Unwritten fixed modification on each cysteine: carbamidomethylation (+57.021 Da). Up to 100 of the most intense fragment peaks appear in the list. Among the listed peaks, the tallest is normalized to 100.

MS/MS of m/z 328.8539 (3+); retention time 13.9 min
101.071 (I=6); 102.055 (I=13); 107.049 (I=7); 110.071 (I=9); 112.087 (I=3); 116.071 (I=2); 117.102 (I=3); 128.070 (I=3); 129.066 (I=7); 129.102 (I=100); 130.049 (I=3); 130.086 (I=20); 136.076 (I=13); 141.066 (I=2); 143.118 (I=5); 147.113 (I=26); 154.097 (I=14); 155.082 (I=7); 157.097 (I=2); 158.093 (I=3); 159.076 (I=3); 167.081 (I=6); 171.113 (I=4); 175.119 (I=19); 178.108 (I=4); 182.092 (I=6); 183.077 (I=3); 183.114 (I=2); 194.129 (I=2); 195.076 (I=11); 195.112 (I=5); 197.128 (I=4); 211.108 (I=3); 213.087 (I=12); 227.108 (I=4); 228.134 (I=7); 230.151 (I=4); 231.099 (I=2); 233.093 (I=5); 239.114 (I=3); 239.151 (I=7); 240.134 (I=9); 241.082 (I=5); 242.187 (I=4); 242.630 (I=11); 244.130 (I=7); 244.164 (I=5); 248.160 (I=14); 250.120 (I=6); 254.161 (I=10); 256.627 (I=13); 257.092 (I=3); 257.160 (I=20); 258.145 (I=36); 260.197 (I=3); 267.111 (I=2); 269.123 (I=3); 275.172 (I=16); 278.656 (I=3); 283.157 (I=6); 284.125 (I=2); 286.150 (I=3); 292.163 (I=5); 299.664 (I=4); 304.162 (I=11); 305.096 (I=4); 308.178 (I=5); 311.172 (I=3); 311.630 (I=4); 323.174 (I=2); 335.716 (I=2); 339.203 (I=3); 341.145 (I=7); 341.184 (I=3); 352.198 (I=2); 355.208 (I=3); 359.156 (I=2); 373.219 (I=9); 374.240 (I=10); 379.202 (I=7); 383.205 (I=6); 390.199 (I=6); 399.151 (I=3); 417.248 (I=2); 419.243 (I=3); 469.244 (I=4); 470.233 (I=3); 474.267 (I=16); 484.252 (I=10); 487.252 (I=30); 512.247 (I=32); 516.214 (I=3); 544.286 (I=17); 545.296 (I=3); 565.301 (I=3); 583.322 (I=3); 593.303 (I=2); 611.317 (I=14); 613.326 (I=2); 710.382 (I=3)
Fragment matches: 147.113: y1, 275.172: y2, 374.240: y3, 254.161: b2, 383.205: b3, 512.247: b4, 256.627: b4++, 611.317: b5, 710.382: b6, 129.102: y1-H2O, 130.086: y1-NH3, 257.160: y2-H2O, 258.145: y2-NH3, 593.303: b5-H2O, 355.208: a3, 484.252: a4, 583.322: a5, 323.174: precursor-NH3+++, 101.071: immonium Q, 102.055: immonium E, 112.087: immonium R-NH3
Putative IDs:
#1 PREEVVQK	good, 90%
Calculated mass: 983.5400 Da; Intensity explained: 44%; Bond coverage: 6 of 7; Observed mass: 983.540 Da

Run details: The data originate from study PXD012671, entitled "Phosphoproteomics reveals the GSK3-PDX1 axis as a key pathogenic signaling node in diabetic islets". Organisms in this study: Homo sapiens and Mus musculus. enzyme=trypsin. How were the spectra acquired? On Q Exactive, using HCD.